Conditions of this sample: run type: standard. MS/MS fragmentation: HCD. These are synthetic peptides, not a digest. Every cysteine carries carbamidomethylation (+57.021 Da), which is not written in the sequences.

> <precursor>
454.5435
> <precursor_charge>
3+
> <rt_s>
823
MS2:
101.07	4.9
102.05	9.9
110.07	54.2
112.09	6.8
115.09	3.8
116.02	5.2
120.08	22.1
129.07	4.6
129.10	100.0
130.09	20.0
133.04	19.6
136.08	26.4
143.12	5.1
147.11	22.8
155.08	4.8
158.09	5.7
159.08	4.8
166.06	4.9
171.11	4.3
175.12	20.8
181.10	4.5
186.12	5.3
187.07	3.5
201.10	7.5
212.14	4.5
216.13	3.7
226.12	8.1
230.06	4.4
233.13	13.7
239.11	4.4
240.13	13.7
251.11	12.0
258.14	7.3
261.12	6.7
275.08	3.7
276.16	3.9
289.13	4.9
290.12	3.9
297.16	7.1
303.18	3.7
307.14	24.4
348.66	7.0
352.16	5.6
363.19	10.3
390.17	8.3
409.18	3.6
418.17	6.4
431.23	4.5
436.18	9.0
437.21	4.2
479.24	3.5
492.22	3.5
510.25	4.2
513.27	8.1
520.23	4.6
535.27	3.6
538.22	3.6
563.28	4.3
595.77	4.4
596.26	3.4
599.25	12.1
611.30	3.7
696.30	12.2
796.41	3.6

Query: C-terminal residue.
Lysine (K).

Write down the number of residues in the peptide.
The peptide is 11 residues long.

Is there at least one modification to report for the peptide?
None to report.

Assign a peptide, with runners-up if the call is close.
VHTGDRPYECK
Probability correct: 0.90

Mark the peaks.
129.10 (y1-18), 110.07 (Imm-H), 136.08 (Imm-Y), 307.14 (y2), 147.11 (y1), 130.09 (y1-17), 133.04 (Imm-C(cam)), 696.30 (y5), 599.25 (y4), 102.05 (Imm-E), 436.18 (y3), 390.17 (int PYE), 348.66 (y5^2), 112.09 (Imm-R-17), 418.17 (y3-18), 289.13 (y2-18), 290.12 (y2-17), 492.22 (b5-18)

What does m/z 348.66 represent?
The peak at m/z 348.66 is assigned to y5^2, which represents the last 5 residues (PYECK), charge 2+.

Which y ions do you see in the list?
y1, y2, y3, y4 and y5.

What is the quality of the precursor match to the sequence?
The error is -7.9 ppm, given a calculated m/z of 454.5471.